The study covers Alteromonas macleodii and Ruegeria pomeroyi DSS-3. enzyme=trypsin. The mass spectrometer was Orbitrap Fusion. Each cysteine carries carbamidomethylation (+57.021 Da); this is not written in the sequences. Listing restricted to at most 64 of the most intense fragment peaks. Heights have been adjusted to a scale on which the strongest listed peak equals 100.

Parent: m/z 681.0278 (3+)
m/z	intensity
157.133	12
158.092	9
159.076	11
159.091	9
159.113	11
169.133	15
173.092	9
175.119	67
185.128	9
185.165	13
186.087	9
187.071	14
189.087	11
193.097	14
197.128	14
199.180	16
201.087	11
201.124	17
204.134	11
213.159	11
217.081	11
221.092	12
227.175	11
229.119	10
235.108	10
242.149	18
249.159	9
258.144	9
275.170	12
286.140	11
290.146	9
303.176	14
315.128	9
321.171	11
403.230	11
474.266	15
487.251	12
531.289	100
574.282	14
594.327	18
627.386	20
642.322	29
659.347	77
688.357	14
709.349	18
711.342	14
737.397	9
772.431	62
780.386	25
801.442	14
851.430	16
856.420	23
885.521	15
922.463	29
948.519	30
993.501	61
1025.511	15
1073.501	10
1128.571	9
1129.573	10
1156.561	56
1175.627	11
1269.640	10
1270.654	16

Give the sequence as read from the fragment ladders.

Precursor m/z 681.0278 at 3+ works out to 2040.062 Da neutral mass.

y fragments, read from the C-terminus, starting with one water and one proton (19.018):
y1 175.119: +156.101 = R
y2 290.146: +115.027 = D
y3 403.230: +113.084 = L/I
y4 474.266: +71.036 = A
y5 531.289: +57.023 = G
y6 659.347: +128.058 = Q
y7 772.431: +113.084 = L/I
y8 885.521: +113.090 = L/I
MH+ - last y ion: 1155.55 = a gap, left open

b ions read from the N-terminal end; the starting point is a proton (1.007):
b2 217.081: +216.074 = a gap, perhaps D + T, or E + S
b 780.386: +563.305 = a gap, left open
b 851.430: +71.044 = A
b 922.463: +71.033 = A
b 993.501: +71.038 = A
b 1156.561: +163.060 = Y
b 1269.640: +113.079 = L/I

That gives (216.074 Da)(563.305 Da)AAAYLLQGALDR; these steps do not settle the rest. I and L are not distinguished.

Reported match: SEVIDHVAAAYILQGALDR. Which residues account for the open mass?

SE accounts for the 216.074 gap (calc. 216.075).
VIDHV accounts for the 563.305 gap (calc. 563.307).
Peptide mass: 2040.064 Da (calculated).

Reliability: 99%
Matched peaks: AL-CO internal = 157.133, y1-NH3 = 158.092, y1 = 175.119, AL internal = 185.128, VI-CO internal = 185.165, QG internal = 186.087, a2 = 189.087, IL-CO internal = 199.180, EV-CO internal = 201.124, VI internal = 213.159, b2 = 217.081, IL internal = 227.175, EV internal = 229.119, AY internal = 235.108, LQ internal = 242.149, y2 = 290.146, y6-H2O^2 = 321.171, y3 = 403.230, y4 = 474.266, y5 = 531.289, y6-NH3 = 642.322, y6 = 659.347, y7 = 772.431, b7 = 780.386, b8 = 851.430, y8 = 885.521, b9 = 922.463, b10 = 993.501, a11 = 1128.571, a11 M+1 = 1129.573, b11 = 1156.561, b12 = 1269.640
Looks chimeric with: ADVTDKGTLDGLFDATFAGK (3+), giving b2 = 187.071, y2 = 204.134, y3 = 275.170, b3 = 286.140, y6 = 594.327, y7 = 709.349, y8 = 856.420